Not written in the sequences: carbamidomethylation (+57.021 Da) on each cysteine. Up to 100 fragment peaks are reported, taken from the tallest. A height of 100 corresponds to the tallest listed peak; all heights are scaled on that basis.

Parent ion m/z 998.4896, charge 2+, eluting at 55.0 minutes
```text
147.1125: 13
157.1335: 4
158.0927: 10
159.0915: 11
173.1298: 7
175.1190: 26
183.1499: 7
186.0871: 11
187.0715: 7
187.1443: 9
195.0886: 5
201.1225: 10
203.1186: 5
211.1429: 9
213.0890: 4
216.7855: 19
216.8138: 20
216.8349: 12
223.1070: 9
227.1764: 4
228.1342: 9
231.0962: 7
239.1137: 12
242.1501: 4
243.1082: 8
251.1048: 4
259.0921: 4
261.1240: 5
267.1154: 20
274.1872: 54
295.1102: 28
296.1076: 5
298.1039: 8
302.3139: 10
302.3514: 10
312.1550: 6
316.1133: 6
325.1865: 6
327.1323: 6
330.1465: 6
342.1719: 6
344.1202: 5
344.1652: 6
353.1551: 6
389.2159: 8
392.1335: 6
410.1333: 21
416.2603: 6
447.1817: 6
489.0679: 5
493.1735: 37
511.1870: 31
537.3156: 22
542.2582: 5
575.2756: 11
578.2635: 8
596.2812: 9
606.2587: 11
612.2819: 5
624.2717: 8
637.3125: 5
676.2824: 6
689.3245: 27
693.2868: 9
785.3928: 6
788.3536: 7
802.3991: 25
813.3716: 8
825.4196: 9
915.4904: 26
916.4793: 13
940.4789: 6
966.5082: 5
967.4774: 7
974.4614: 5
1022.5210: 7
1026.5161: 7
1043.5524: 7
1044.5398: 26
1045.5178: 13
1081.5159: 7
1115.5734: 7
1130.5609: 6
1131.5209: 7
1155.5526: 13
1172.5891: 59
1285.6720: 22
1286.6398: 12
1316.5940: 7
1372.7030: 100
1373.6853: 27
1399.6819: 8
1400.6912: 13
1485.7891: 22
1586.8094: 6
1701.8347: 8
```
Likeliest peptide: M(+15.99)FDTISIQEILNGEDVR
Posterior probability: 0.99
PTMs: oxidation on M1
Formula: C85H138N22O31S
Monoisotopic mass: 1994.9619 Da
Precursor mass error: +1.4 ppm
Cleavages seen: 14 of 16
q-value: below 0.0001
Stretches of unproven order: M1-F2, G13-E14
Fragment annotation: 158.09: y(1)-NH3 | 173.13: internal IS-CO | 175.12: y(1) | 187.07: internal GE | 201.12: internal IS | 227.18: internal IL | 228.13: internal LN | 242.15: internal IQ | 267.12: a(2) | 274.19: y(2) | 295.11: b(2) | 389.22: y(3) | 392.13: b(3)-H2O | 410.13: b(3) | 493.17: b(4)-H2O | 511.19: b(4) | 575.28: y(5) | 606.26: b(5)-H2O | 624.27: b(5) | 689.32: y(6) | 693.29: b(6)-H2O | 785.39: y(7)-NH3 | 802.40: y(7) | 915.49: y(8) | 1026.52: y(9)-H2O | 1044.54: y(9) | 1155.55: y(10)-NH3 | 1172.59: y(10) | 1285.67: y(11) | 1372.70: y(12) | 1485.79: y(13) | 1586.81: y(14) | 1701.83: y(15)

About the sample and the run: The biological source of the sample is Giardia duodenalis assemblage B. The study tests how stable transfection with a plasmid expressing a foreign gene (E. coli glucuronidase A, GusA, with a puromycin resistance marker) changes the whole proteome of Giardia lamblia WBC6 trophozoites. Untransfected and GusA-transfected trophozoites were compared by label-free shotgun proteomics with three biological replicates each and three repeat injections. Conditions of this sample: strain: WBC6; material: trophozoites; genotype: wild type (untransfected); medium: modified TYI-S-33. The protein sample was treated with trypsin for digestion. Acquired on Q Exactive HF with HCD.